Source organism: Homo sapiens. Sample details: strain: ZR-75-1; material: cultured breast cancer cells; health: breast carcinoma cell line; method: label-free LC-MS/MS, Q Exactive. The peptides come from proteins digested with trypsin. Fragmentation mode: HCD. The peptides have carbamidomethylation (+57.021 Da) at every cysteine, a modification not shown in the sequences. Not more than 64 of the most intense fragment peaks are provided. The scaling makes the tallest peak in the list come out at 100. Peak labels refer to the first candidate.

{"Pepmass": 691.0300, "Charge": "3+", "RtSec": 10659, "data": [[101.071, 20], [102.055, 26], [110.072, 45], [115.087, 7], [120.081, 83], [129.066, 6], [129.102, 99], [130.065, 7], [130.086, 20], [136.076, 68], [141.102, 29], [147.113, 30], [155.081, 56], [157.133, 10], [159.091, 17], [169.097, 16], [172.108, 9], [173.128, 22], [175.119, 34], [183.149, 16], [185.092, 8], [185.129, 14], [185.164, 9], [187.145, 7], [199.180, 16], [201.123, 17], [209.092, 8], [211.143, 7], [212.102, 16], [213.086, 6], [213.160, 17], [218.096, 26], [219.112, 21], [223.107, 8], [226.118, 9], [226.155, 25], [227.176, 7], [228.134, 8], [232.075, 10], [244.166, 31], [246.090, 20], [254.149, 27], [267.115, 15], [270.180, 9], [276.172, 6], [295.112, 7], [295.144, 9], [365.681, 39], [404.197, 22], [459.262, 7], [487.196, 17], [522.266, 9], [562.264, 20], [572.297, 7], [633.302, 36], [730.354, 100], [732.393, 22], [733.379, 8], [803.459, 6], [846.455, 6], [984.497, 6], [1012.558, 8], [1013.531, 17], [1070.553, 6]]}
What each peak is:
y1 +K: 147.113
y2 +P: 244.166
y3 +C: 404.197
y5 +GT: 562.264
y6 +A: 633.302
y7 +P: 730.354
y7^2: 365.681
b2 +FK: 276.172
b5 +FFY: 733.379
b6 +L: 846.455
y1-H2O: 129.102
y1-NH3: 130.086
y2-H2O: 226.155
internal-PAG: 226.118
internal-PGV: 254.149
internal-PAGTC: 487.196
immonium E: 102.055
immonium F: 120.081
immonium Y: 136.076
First choice: FKFFYLLEPGVPAGTCPK (prob. 99%)
PTMs: only the fixed ones; Chemical formula: C101H147N21O24S; Error: +1.6 ppm; Explained intensity: 51%; From protein: Suppressor of tumorigenicity 14 protein (ST14, Q9Y5Y6); Neutral mass: 2070.068 Da